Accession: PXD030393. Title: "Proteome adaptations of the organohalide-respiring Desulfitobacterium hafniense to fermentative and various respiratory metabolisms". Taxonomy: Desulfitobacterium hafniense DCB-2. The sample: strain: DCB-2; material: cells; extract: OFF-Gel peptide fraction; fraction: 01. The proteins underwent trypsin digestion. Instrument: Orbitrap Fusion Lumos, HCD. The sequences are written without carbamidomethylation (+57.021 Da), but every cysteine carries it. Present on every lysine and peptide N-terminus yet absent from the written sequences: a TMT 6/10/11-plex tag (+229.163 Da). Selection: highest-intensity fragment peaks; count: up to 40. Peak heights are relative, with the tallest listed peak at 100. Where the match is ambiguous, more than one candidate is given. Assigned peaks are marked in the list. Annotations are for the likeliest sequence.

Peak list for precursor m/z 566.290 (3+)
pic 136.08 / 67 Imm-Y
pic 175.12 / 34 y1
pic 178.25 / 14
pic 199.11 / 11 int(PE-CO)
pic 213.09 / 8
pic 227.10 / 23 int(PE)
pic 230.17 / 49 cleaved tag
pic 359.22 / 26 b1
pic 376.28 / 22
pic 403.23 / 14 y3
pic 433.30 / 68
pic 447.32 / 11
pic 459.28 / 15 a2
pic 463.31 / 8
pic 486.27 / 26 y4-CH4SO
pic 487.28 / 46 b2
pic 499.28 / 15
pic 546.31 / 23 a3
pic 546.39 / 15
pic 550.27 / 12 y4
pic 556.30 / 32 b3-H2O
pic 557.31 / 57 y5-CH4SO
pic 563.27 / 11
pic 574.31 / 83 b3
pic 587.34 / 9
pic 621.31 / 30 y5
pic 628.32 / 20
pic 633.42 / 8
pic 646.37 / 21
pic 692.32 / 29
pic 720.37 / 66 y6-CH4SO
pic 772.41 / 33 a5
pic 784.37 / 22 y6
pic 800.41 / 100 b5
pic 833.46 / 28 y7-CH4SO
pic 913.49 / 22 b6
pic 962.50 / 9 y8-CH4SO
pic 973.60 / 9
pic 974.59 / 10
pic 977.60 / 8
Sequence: EQSPELYAM(ox)VER
Conf.: high
Formula: C70[13C]4H118N17[15N]O25S; Explained intensity: 74%; Protein's organism: Desulfitobacterium hafniense